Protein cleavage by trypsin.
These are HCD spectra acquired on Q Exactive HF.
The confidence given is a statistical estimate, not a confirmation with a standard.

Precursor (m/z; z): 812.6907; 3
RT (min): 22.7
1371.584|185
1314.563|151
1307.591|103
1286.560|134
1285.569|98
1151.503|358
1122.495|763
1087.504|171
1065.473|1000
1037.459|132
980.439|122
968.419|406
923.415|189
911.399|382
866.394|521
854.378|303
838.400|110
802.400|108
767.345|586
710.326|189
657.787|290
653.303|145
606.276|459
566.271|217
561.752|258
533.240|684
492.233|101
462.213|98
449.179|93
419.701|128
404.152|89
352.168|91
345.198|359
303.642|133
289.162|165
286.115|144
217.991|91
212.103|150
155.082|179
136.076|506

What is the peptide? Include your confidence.
1. (+229.16)-N(+0.98)M(+15.99)GGPYGGGNYGPGGSGGSGGYGGR | 99%

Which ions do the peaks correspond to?
  1065.473 y13
  1122.495 y14
  533.240 y13^2
  767.345 y9
  866.394 b6
  136.076 imm Y
  606.276 b4
  968.419 y12
  911.399 y11
  345.198 b1
  1151.503 b10
  854.378 y10
  561.752 y14^2
  566.271 y6
  710.326 y8
  923.415 b7
  1371.584 b12
  155.082 internal GP
  1087.504 b10-64
  289.162 y3
  1314.563 b11
  212.103 internal GGP
  653.303 y7
  286.115 internal GGGN
  1037.459 b9
  980.439 b8
  838.400 a6
  802.400 b6-64
  1307.591 b12-64
  492.233 b2
  1285.569 y15

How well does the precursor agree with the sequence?
The theoretical m/z is 812.6873, which gives an error of +4.2 ppm.

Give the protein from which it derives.
Heterogeneous nuclear ribonucleoproteins A2/B1 (Hnrnpa2b1, A7VJC2), residues 326 to 350.

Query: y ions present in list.
y3, y6, y7, y8, y9, y10, y11, y12, y13, y14 and y15.